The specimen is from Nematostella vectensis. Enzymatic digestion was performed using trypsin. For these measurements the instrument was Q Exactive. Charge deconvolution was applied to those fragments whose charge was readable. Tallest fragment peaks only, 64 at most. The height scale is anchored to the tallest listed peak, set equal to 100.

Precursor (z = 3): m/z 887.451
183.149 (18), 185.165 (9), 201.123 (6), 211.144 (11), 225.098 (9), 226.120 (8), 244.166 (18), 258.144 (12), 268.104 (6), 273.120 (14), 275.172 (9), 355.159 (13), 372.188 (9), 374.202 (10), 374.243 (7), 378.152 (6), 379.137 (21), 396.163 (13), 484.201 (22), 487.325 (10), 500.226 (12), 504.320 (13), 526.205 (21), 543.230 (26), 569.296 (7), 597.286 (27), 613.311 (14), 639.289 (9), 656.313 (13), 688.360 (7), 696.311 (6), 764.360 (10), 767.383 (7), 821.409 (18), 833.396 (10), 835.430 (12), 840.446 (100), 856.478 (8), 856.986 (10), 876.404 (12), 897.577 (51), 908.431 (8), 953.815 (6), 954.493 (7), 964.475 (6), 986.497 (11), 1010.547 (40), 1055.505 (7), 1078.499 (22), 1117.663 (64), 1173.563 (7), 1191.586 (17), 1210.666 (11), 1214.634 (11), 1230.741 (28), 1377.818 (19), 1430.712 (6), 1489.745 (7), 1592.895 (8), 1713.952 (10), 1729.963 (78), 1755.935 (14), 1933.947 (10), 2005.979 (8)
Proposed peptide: TGNVTYQWQIMQSLGIPQEEIPK (0.90)
Modified residues: none; Chemical formula: C119H186N30O37S; Explained intensity: 31%; Protein match: leucine--tRNA ligase (NEMVEDRAFT_v1g107058, A7S766); Location: 9-31; Organism: Nematostella vectensis
Annotated peaks: 244.166 y2 | 840.446 y7 | 1010.547 y9 | 1210.666 y11 | 273.120 b3 | 372.188 b4 | 764.360 b7 | 1078.499 b9 | 1191.586 b10 | 355.159 b4-NH3 | 1173.563 b10-H2O | 258.144 internal SLG | 484.201 internal PQEE | 597.286 internal PQEEI